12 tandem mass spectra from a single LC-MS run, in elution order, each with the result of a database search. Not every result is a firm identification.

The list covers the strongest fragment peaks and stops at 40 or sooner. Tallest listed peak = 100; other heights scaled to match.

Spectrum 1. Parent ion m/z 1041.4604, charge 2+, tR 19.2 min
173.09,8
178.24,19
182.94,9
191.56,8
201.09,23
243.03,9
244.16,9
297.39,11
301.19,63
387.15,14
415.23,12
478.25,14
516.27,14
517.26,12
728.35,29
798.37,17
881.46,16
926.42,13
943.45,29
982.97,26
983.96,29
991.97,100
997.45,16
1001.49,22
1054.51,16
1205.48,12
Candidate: AEADASGNLTKES[Phospho]PDTNGPK
Confidence: good
Modified residues: phosphorylation on S13
Mass error: +5.4 ppm
Bonds covered: 7 of 19
Protein: A-kinase anchor protein 12 (Akap12, Q9WTQ5)
Organism: Mus musculus
What each peak is:
173.09 → a2+
201.09 → b2+
244.16 → y2+
301.19 → y3+
387.15 → b4+
415.23 → y4+
516.27 → y5+
728.35 → y7+
926.42 → y9-H3PO4+
1054.51 → y10-H3PO4+

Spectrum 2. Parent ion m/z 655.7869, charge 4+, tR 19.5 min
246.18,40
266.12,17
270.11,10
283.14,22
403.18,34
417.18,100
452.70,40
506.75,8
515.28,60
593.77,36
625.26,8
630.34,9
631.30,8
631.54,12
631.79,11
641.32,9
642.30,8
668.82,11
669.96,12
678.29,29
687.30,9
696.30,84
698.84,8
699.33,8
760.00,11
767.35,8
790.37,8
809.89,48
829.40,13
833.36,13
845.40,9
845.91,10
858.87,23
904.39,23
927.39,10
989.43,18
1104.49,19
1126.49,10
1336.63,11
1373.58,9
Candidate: HQEETAHAPGQPLHC[Carbamidomethyl]STGS[Phospho]PGDVK
Confidence: good
Modified residues: carbamidomethylation on C15 and phosphorylation on S19
Mass error: +0.4 ppm
Bonds covered: 11 of 23
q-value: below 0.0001
What each peak is:
246.18 → y2+
266.12 → b2+
270.11 → int. PGD
283.14 → int. PGQ
417.18 → b7++
452.70 → b8++
515.28 → y5+
593.77 → b11++
625.26 → b5+
630.34 → int. PGQPLH
631.30 → prec-H3PO4++++
641.32 → y7-H3PO4+
642.30 → b12++
668.82 → y13-H3PO4++
678.29 → b6-H2O+
696.30 → b6+
698.84 → b13++
699.33 → b13++ isotope
809.89 → y16-H3PO4++
829.40 → y9-H3PO4+
833.36 → b7+
845.40 → y17-H3PO4++
845.91 → y17-H3PO4++ isotope
858.87 → y16++
904.39 → b8+
927.39 → y9+
989.43 → y10-H3PO4+
1104.49 → y21-H2O++
1126.49 → y11-H3PO4+
1336.63 → y13-H3PO4+

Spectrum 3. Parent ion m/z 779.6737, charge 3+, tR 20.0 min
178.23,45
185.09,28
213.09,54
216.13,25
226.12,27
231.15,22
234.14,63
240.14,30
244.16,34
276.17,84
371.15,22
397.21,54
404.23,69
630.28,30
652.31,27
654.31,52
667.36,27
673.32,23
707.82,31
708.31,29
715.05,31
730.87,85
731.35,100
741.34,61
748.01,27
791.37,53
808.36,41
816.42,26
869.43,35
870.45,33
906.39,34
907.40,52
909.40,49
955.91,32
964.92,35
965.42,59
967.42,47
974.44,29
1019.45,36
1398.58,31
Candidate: FKQTTGSGSS[Phospho]QELDHEQYSK
Confidence: speculative
Could also be: FKQTTGSGS[Phospho]SQELDHEQYSK (speculative); FKQTTGS[Phospho]GSSQELDHEQYSK (speculative); FKQT[Phospho]TGSGSSQELDHEQYSK (speculative)
Too few site-determining ions to place the modification firmly.
What each peak is, assuming the first:
216.13 → y2-H2O+
234.14 → y2+
276.17 → b2+
397.21 → y3+
404.23 → b3+
630.28 → y10-NH3++
654.31 → y5+
791.37 → y6+
906.39 → y7+

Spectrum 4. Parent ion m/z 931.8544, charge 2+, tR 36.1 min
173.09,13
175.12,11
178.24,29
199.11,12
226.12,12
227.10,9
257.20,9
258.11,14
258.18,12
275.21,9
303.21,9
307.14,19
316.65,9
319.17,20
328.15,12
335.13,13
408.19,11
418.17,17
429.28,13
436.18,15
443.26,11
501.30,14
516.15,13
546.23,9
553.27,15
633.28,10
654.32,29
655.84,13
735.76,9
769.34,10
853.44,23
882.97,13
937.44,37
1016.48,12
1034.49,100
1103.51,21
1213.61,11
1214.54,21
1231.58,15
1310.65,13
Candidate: [Gln->pyro-Glu]-QGS[Phospho]PTQS[Phospho]PPADTSFGSR
Confidence: good
Could also be: [Gln->pyro-Glu]-QGSPT[Phospho]QS[Phospho]PPADTSFGSR (speculative)
Too few site-determining ions to place the modification firmly.
Modified residues: cyclisation to pyroglutamate on the N-terminus, phosphorylation on S3 and phosphorylation on S7
Mass error: +1.1 ppm
Bonds covered: 7 of 16
Protein: Regulating synaptic membrane exocytosis protein 1 (Rims1, Q99NE5)
Organism: Mus musculus
What each peak is, assuming the first:
175.12 → y1+
199.11 → int. PT
319.17 → y3+
335.13 → b4-H3PO4+
436.18 → b5-H3PO4+
516.15 → b5-H2O+
553.27 → y5+
654.32 → y6+
769.34 → y7+
937.44 → y9+
1016.48 → y10-H2O+
1034.49 → y10+
1103.51 → y11-H3PO4+

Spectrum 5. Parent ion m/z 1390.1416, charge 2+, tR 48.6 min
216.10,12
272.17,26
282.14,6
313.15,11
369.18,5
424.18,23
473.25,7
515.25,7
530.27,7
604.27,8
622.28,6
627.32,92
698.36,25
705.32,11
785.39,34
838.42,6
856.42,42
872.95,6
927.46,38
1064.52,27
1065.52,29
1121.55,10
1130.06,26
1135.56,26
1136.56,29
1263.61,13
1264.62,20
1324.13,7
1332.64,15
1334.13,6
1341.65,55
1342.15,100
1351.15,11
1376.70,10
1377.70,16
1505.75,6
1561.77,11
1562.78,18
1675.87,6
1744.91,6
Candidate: [Gln->pyro-Glu]-QPSQPTT[Phospho]SQSLGQLQAHAASAPGSNPR
Confidence: speculative
Could also be: [Gln->pyro-Glu]-QPSQPTTS[Phospho]QSLGQLQAHAASAPGSNPR (speculative); [Gln->pyro-Glu]-QPSQPTTSQS[Phospho]LGQLQAHAASAPGSNPR (speculative); [Gln->pyro-Glu]-QPSQPT[Phospho]TSQSLGQLQAHAASAPGSNPR (speculative)
Too few site-determining ions to place the modification firmly.
What each peak is, assuming the first:
216.10 → int. SQ
272.17 → y2+
313.15 → int. PSQ
424.18 → b4+
473.25 → y4+
530.27 → y5+
604.27 → b6-H2O+
622.28 → b6+
627.32 → y6+
698.36 → y7+
705.32 → b7-H3PO4+
785.39 → y8+
838.42 → y9-H2O+
856.42 → y9+
872.95 → y18-NH3++
927.46 → y10+
1064.52 → y11+
1065.52 → y11+ isotope
1135.56 → y12+
1136.56 → y12+ isotope
1263.61 → y13+
1264.62 → y13+ isotope
1376.70 → y14+
1377.70 → y14+ isotope
1561.77 → y16+
1562.78 → y16+ isotope

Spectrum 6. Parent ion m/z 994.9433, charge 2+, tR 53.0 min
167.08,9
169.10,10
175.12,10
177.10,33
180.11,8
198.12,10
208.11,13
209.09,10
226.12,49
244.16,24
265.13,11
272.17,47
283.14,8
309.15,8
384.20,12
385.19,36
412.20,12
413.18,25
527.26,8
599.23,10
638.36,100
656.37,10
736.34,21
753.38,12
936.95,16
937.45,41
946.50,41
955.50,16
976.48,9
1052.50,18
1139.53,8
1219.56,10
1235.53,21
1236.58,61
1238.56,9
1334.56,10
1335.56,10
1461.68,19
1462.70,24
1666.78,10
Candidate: QPGFPQPSPSDDPSLS[Phospho]PR
Confidence: good
Could also be: QPGFPQPSPSDDPS[Phospho]LSPR (speculative)
Too few site-determining ions to place the modification firmly.
Modified residues: phosphorylation on S16
Mass error: +2.2 ppm
Bonds covered: 7 of 17
Protein: Protein phosphatase 1 regulatory subunit 14A (Ppp1r14a, Q91VC7)
Organism: Mus musculus
What each peak is, assuming the first:
175.12 → y1+
198.12 → a2+
208.11 → b2-H2O+
209.09 → b2-NH3+
226.12 → b2+
265.13 → b3-H2O+
272.17 → y2+
283.14 → b3+
412.20 → b4-H2O+
413.18 → b4-NH3+
527.26 → b5+
638.36 → y6-H3PO4+
736.34 → y6+
753.38 → y7-H3PO4+
1052.50 → y10-H3PO4+
1139.53 → y11-H3PO4+
1235.53 → b12-H2O+
1236.58 → y12-H3PO4+
1334.56 → y12+
1335.56 → y12+ isotope
1461.68 → y14-H3PO4+
1462.70 → y14-H3PO4+ isotope

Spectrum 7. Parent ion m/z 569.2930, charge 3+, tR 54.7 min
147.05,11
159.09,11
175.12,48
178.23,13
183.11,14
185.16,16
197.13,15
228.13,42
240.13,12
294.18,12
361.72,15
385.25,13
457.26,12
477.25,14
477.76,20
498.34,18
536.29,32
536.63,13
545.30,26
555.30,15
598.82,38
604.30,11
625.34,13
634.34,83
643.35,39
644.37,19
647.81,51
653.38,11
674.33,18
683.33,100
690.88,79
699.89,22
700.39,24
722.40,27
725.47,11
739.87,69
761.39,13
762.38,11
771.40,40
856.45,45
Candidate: AGVLASLRS[Phospho]PEAEAVR
Confidence: firm
Modified residues: phosphorylation on S9
Mass error: +0.7 ppm
Bonds covered: 7 of 15
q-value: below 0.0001
Protein: Spectrin beta chain (Sptbn4, Q8VIE5)
Organism: Mus musculus
What each peak is:
175.12 → y1+
228.13 → b3+
536.63 → prec-H3PO4+++
545.30 → y5+
598.82 → y11-H3PO4++
604.30 → y10++
634.34 → y12-H3PO4++
647.81 → y11++
683.33 → y12++
690.88 → y13-H3PO4++
739.87 → y13++
771.40 → y7+

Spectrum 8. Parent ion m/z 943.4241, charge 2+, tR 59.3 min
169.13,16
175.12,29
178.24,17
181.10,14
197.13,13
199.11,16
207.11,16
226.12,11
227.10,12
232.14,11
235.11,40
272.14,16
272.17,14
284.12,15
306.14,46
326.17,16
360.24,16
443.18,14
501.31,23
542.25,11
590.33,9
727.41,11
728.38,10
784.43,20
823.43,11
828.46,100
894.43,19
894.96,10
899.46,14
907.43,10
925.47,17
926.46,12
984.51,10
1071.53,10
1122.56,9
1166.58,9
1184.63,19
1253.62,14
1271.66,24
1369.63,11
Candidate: YAALSLS[Phospho]ETS[Phospho]LTEKGR
Confidence: speculative
Could also be: YAALSLS[Phospho]ET[Phospho]SLTEKGR (speculative); YAALSLSET[Phospho]S[Phospho]LTEKGR (speculative); YAALS[Phospho]LSETS[Phospho]LTEKGR (speculative)
Too few site-determining ions to place the modification firmly.
What each peak is, assuming the first:
175.12 → y1+
207.11 → a2+
232.14 → y2+
235.11 → b2+
306.14 → b3+
360.24 → y3+
894.43 → prec-H3PO4++
1369.63 → y12-H3PO4+

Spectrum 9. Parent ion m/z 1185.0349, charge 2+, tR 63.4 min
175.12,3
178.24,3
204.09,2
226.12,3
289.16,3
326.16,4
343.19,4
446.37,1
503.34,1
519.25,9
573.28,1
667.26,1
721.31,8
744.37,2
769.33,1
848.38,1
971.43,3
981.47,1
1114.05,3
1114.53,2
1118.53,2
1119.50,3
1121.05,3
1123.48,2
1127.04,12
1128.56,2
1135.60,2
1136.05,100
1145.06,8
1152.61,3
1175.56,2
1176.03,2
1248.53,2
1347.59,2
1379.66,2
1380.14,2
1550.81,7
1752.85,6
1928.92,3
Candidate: WRPSIGVQVETIS[Phospho]DSDTENR
Confidence: tentative
Could also be: WRPSIGVQVET[Phospho]ISDSDTENR (speculative)
Too few site-determining ions to place the modification firmly.
Protein: Disks large-associated protein 3 (Dlgap3, Q6PFD5)
Organism: Mus musculus
What each peak is, assuming the first:
175.12 → y1+
289.16 → y2+
326.16 → b2-NH3+
343.19 → b2+
519.25 → y4+
721.31 → y6+
1119.50 → y10-H3PO4+
1136.05 → prec-H3PO4++
1152.61 → b10+
1176.03 → prec-H2O++
1248.53 → y11-H3PO4+
1347.59 → y12-H3PO4+
1550.81 → b14-H3PO4+
1752.85 → b16-H3PO4+
1928.92 → y18-H3PO4+

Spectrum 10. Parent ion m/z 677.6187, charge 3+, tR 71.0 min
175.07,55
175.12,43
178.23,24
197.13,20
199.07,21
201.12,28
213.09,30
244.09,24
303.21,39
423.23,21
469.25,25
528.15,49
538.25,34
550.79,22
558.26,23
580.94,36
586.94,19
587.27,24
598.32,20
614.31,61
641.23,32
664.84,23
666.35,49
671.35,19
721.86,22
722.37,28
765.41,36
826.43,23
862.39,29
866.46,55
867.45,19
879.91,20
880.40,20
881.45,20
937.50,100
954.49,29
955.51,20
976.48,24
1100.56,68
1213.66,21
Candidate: SSS[Phospho]SC[Carbamidomethyl]NDLYATVKDFEK
Confidence: fair
Could also be: SSSS[Phospho]C[Carbamidomethyl]NDLYATVKDFEK (speculative)
Too few site-determining ions to place the modification firmly.
Protein: Phosphoprotein associated with glycosphingolipid-enriched microdomains 1 (Pag1, Q3U1F9)
Organism: Mus musculus
What each peak is, assuming the first:
175.07 → b2+
201.12 → int. TV
244.09 → b3-H3PO4+
423.23 → y3+
469.25 → y8++
538.25 → y4+
550.79 → y9++
598.32 → y10-H2O++
664.84 → y11++
666.35 → y5+
721.86 → y12++
722.37 → y12++ isotope
765.41 → y6+
866.46 → y7+
879.91 → y15-H3PO4++
937.50 → y8+
1100.56 → y9+
1213.66 → y10+

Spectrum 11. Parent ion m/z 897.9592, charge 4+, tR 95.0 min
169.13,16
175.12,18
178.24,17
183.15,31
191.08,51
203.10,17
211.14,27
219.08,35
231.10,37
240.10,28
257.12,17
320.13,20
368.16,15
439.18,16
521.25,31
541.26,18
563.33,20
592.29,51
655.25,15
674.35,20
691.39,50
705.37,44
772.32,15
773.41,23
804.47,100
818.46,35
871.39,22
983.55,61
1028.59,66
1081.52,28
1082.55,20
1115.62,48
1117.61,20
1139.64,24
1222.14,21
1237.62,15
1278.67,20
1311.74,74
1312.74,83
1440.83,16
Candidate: LIQHAQIPPEDSEIITNMAHLGVPIVTDS[Phospho]TLR
Confidence: tentative
Could also be: LIQHAQIPPEDSEIITNMAHLGVPIVT[Phospho]DSTLR (speculative); LIQHAQIPPEDSEIITNMAHLGVPIVTDST[Phospho]LR (speculative)
Too few site-determining ions to place the modification firmly.
Protein: Syntaxin-binding protein 1 (Stxbp1, O08599)
Organism: Mus musculus
What each peak is, assuming the first:
175.12 → y1+
439.18 → int. PPED
541.26 → y9++
563.33 → b5+
655.25 → int. PPEDSE
691.39 → b6+
772.32 → y6+
773.41 → y7-H3PO4+
804.47 → b7+
871.39 → y7+
983.55 → y9-H3PO4+
1081.52 → y9+
1139.64 → y11-H3PO4+
1237.62 → y11+

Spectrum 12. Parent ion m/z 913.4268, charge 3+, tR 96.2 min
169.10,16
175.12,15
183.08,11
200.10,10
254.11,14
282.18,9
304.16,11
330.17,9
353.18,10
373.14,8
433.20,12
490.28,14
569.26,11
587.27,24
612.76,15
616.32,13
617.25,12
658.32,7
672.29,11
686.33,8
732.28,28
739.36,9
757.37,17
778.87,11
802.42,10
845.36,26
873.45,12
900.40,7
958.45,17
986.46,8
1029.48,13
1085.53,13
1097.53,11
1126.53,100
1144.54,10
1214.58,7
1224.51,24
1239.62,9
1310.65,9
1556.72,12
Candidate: TDLLNPEEAEDQLADIASVGS[Phospho]PFAR
Confidence: good
Modified residues: phosphorylation on S21
Mass error: +3.7 ppm
Bonds covered: 4 of 24
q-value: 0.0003
Protein: Voltage-dependent P/Q-type calcium channel subunit alpha-1A (Cacna1a, P97445)
Organism: Mus musculus
What each peak is:
175.12 → y1+
330.17 → b3+
490.28 → y4+
616.32 → y6-H3PO4+
802.42 → y8-H3PO4+
873.45 → y9-H3PO4+
900.40 → y8+

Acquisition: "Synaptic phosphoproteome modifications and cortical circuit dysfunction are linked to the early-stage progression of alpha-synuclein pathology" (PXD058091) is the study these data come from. Sample origin: Mus musculus. Sample conditions: strain: C57; material: sensorimotor cortex homogenate; treatment: alpha-synuclein preformed fibrils; time: 3 months post-injection; extract: phosphopeptide enrichment (PolyMAC). The digestion used trypsin. For these measurements the instrument was Orbitrap Fusion Lumos and fragmentation was done by HCD.